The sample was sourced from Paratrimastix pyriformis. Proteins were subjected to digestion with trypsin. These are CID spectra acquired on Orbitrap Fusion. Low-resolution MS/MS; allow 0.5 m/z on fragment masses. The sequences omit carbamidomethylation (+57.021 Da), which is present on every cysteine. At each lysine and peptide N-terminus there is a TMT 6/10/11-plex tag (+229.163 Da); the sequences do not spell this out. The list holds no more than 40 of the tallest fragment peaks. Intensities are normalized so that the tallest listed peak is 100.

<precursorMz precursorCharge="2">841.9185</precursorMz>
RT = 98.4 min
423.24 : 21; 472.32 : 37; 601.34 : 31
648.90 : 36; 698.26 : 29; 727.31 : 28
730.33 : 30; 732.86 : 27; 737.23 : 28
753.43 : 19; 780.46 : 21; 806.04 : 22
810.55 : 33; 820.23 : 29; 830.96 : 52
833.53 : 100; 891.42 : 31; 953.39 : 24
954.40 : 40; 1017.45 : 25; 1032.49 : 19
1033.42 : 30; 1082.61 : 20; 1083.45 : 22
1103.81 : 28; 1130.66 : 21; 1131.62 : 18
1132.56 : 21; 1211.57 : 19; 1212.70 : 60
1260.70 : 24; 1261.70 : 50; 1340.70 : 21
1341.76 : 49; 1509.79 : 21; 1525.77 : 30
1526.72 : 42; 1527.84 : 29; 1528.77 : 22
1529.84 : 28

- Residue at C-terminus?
  Arginine (R)

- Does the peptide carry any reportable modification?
  The answer is no.

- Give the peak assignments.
  423.24: y(3); 953.39: y(8); 1082.61: y(9); 1211.57: y(10); 1340.70: y(11); 472.32: b(2); 601.34: b(3); 730.33: b(4); 1032.49: b(7); 1260.70: b(9)

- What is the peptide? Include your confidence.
  1) LEEEGMNVETFR (confidence 99%)

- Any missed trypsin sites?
  Zero missed sites.

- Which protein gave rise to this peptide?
  IC97/Casc1 N-terminal domain-containing protein (PAPYR_5285, A0ABQ8ULF9), residues 68 to 79.

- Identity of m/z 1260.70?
  The ion b(9) gives the peak at m/z 1260.70; it corresponds to the first 9 residues (LEEEGMNVE), charge 1+.

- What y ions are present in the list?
  y3, y8, y9, y10 and y11.